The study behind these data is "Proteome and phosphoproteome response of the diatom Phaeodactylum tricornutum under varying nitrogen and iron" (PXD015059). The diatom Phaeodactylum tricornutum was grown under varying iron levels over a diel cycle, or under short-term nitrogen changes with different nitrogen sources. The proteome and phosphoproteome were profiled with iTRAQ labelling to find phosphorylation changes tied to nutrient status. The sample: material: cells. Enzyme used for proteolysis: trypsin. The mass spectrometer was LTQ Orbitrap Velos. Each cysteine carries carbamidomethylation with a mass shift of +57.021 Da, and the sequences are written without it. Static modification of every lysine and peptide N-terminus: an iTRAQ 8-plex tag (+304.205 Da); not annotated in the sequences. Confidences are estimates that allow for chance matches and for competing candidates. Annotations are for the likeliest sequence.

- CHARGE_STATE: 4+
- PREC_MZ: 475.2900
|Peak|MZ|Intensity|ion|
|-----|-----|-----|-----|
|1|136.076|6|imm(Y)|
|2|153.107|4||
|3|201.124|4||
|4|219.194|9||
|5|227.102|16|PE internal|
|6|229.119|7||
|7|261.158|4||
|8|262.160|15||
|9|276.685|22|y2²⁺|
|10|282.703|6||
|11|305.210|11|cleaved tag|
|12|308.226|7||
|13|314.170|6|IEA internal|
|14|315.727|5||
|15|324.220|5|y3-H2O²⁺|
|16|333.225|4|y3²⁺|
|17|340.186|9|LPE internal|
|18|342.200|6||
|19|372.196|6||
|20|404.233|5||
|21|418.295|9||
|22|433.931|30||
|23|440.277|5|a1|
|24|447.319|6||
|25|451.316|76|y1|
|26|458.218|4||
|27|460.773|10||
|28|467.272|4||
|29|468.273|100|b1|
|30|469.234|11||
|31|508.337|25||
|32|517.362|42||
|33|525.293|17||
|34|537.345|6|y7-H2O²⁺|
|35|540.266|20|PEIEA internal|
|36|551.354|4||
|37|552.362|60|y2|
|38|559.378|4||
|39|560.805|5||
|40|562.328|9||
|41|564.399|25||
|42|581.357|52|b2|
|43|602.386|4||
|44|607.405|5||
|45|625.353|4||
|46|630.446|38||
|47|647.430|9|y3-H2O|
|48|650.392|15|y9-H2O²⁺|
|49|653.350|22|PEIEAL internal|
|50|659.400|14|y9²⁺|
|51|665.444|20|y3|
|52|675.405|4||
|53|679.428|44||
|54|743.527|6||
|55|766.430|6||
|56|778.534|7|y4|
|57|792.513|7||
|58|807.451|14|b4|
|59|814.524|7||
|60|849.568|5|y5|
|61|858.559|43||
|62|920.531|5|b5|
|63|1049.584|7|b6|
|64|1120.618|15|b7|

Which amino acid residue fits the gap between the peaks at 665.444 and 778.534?
The observed gap, 113.090, agrees with the residue mass of leucine or isoleucine (L/I), 113.084.

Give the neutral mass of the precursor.
1897.131 Da, obtained as 4 × (m/z − 1.00728).

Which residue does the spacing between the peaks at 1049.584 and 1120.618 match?
Here the gap is 71.034, a match for alanine (A) with its residue mass of 71.037.

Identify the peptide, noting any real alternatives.
1. YLPEIEALLTK (confident, 99%)

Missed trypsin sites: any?
No site was missed.

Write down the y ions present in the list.
y1, y2, y3, y4, y5 and y9.